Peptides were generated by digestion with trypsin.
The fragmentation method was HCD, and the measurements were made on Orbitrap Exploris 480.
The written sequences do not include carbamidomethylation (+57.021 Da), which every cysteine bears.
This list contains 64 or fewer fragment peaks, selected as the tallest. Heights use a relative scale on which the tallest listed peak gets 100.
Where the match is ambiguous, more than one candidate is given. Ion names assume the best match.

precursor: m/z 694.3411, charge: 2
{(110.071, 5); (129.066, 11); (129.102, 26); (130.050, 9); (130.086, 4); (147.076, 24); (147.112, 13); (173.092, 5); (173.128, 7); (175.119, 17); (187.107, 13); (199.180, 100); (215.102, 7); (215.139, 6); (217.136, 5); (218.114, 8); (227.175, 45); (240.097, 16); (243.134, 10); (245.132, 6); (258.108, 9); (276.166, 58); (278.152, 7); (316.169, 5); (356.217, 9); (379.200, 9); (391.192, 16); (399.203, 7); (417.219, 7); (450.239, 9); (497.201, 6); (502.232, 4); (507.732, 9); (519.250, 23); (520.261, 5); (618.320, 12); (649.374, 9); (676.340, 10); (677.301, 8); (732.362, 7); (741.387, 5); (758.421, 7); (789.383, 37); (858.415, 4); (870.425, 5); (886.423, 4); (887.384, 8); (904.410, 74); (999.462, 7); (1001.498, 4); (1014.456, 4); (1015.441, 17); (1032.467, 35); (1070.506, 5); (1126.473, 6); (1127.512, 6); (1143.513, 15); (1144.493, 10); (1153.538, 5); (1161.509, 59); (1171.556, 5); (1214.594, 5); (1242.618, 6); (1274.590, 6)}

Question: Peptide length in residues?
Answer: 12 amino acid residues.

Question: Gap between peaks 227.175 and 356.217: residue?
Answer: The gap is 129.042, which matches glutamate (E), residue mass 129.043.

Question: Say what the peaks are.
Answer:
  199.18 a2
  904.41 y8
  1161.51 y10
  276.17 y2
  227.18 b2
  789.38 y7
  1032.47 y9
  519.25 y4
  1015.44 y9-NH3
  175.12 y1
  240.10 int. EQ-H2O
  391.19 y3
  618.32 y5
  1144.49 y10-NH3
  243.13 int. IE
  507.73 y9-H2O 2+
  258.11 int. EQ
  356.22 b3
  887.38 y8-NH3
  732.36 y6
  1274.59 y11
  215.14 int. IE-CO
  1014.46 y9-H2O

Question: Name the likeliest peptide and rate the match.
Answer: IIEQN[+0.9840]GNVQDTR [99%]

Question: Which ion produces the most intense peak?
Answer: At m/z 199.180 the ion is a2, which denotes the first 2 residues (II), charge 1+, minus CO.

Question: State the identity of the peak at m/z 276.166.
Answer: It is y2 at m/z 276.166: the last 2 residues (TR), charge 1+.

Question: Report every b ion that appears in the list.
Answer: b2 and b3.